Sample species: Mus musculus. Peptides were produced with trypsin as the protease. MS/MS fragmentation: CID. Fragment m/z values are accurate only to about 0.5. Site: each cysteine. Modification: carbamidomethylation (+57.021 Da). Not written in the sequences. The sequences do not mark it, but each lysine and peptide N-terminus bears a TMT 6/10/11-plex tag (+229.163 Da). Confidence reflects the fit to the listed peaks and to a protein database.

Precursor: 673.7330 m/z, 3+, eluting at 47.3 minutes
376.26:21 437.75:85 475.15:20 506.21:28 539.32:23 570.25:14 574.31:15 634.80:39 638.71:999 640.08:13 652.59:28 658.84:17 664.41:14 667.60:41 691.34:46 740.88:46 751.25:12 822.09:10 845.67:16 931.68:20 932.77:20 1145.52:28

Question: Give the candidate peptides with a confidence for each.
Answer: AKTDHGAEIVYK
ID confidence: 0.99
Alternatives: nothing close

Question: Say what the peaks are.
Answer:
376.26	y1
437.75	b4 2+
506.21	b5 2+
539.32	y2
634.80	b8 2+
638.71	y3
691.34	b9 2+
740.88	b10 2+
1145.52	y8